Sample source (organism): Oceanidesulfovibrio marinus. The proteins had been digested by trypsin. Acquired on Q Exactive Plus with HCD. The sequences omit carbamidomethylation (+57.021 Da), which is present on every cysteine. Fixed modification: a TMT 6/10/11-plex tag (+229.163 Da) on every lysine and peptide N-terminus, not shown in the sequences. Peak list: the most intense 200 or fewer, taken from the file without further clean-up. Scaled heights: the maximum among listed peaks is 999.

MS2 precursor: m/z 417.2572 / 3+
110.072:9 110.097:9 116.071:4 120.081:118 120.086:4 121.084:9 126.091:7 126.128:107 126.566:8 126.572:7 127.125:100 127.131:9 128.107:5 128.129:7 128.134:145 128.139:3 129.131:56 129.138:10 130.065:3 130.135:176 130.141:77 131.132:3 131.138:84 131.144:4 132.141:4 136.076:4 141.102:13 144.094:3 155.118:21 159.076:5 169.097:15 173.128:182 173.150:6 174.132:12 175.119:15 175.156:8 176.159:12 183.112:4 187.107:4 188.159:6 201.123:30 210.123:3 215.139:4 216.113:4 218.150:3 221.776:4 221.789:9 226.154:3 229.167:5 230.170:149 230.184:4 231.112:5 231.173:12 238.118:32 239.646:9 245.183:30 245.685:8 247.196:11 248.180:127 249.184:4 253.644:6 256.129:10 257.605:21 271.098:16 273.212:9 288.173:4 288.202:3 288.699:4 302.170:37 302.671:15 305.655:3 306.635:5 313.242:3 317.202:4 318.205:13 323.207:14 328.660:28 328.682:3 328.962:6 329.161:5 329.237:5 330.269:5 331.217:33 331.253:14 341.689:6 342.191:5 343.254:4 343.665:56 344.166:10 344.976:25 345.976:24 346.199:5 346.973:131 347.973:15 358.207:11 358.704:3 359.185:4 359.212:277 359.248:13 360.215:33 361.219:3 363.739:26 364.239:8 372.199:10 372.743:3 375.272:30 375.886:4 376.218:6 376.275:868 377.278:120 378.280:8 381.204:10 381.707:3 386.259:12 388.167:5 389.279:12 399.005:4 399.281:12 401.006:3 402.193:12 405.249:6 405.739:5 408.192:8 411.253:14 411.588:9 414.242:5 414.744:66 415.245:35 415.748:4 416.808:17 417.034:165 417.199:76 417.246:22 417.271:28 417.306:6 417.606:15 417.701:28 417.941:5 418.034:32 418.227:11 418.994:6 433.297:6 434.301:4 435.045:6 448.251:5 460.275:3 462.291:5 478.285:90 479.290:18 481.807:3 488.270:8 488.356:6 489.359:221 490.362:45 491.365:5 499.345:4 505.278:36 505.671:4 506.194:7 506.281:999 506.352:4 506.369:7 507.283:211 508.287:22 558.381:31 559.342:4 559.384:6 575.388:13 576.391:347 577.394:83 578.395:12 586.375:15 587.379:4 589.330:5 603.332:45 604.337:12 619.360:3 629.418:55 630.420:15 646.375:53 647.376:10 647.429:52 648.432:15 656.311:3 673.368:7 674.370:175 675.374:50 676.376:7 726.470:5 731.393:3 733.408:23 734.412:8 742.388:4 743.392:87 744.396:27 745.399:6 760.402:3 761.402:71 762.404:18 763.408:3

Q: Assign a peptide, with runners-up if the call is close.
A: EFPASLK, confident

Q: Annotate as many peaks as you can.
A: 120.081 [imm. F], 121.084 [imm. F iso1], 126.128 [reporter ion], 127.125 [reporter ion], 127.131 [reporter ion], 128.129 [reporter ion], 128.134 [reporter ion], 128.139 [reporter ion], 129.131 [reporter ion], 129.138 [reporter ion], 130.135 [reporter ion], 130.141 [reporter ion], 131.132 [reporter ion], 131.138 [reporter ion], 131.144 [reporter ion], 132.141 [reporter ion iso1], 141.102 [PA-CO internal], 159.076 [AS internal], 169.097 [PA internal], 173.128 [SL-CO internal], 174.132 [SL-CO internal iso1], 183.112 [SL-H2O internal], 201.123 [SL internal], 230.170 [intact tag], 231.173 [intact tag iso1], 238.118 [PAS-H2O internal], 245.183 [y2++], 245.685 [y2++ iso1], 256.129 [PAS internal], 288.699 [y3++], 331.217 [a1], 359.212 [b1], 359.248 [y1-NH3], 360.215 [b1 iso1], 361.219 [b1 iso2], 363.739 [y5-H2O++], 364.239 [y5-H2O++ iso1], 372.743 [y5++], 376.275 [y1], 377.278 [y1 iso1], 378.280 [y1 iso2], 411.253 [p-H2O+++], 411.588 [p-H2O+++ iso1], 478.285 [a2], 479.290 [a2 iso1], 488.270 [b2-H2O], 489.359 [y2], 490.362 [y2 iso1], 491.365 [y2 iso2], 506.281 [b2], 507.283 [b2 iso1], 508.287 [b2 iso2], 558.381 [y3-H2O], 559.384 [y3-H2O iso1], 576.391 [y3], 577.394 [y3 iso1], 578.395 [y3 iso2], 603.332 [b3], 604.337 [b3 iso1], 629.418 [y4-H2O], 630.420 [y4-H2O iso1], 646.375 [a4], 647.376 [a4 iso1], 647.429 [y4], 648.432 [y4 iso1], 674.370 [b4], 675.374 [b4 iso1], 676.376 [b4 iso2], 726.470 [y5-H2O], 733.408 [a5], 734.412 [a5 iso1], 743.392 [b5-H2O], 744.396 [b5-H2O iso1], 745.399 [b5-H2O iso2], 761.402 [b5], 762.404 [b5 iso1], 763.408 [b5 iso2]

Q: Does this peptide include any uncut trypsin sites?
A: None were missed.

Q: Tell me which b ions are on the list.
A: b1, b2, b3, b4 and b5.

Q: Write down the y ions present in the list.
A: y1, y2, y3, y4 and y5.

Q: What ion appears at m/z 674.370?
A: Ion b4 is the peak at m/z 674.370: the first 4 residues (EFPA), charge 1+.